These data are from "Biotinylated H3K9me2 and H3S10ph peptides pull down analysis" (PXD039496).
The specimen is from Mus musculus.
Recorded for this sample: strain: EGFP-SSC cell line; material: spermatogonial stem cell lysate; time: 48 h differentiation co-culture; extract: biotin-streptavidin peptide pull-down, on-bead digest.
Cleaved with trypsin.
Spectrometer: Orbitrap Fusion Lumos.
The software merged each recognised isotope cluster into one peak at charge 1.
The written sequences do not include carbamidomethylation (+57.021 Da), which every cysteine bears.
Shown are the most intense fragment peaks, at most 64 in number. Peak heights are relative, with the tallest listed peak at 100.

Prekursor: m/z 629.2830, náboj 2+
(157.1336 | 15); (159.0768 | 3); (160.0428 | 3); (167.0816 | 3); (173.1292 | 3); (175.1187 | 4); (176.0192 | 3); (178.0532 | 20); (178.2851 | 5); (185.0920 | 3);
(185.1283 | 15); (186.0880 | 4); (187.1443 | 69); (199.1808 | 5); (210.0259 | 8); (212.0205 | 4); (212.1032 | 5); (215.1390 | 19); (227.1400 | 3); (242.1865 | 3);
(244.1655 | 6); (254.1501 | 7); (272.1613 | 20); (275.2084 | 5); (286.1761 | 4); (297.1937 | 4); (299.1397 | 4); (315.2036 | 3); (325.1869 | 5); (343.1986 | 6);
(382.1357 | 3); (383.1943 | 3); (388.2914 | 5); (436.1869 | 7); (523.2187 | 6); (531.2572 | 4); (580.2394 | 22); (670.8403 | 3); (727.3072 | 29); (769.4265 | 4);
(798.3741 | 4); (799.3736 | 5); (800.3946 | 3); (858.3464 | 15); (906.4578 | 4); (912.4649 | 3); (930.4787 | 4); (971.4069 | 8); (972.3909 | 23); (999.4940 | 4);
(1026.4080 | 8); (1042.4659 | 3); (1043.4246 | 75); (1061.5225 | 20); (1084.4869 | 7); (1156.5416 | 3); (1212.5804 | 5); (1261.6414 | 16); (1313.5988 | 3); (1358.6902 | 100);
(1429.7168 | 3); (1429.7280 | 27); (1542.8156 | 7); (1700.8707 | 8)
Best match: TIANMFGSCEK
Confidence in the match: almost certain
Other possibilities: nothing close
Molecular formula: C52H84N14O18S2 | Theoretical neutral mass: 1256.5529 Da | Mass error: -1.2 ppm | Intensity explained: 45% | Backbone bonds with an ion: 7 of 10 | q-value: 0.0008 | Taxon: Mus musculus | Neutral mass: 1256.551 Da | Residues the ladder does not order: T1-I2, C9-K11
Assignments:
157.13: int IA-CO
185.13: int IA
186.09: int AN
187.14: a2
215.14: b2
286.18: b3
383.19: b4-NH3
436.19: y3
523.22: y4
531.26: b5
580.24: y5
727.31: y6
858.35: y7
972.39: y8
1026.41: y9-NH3
1043.42: y9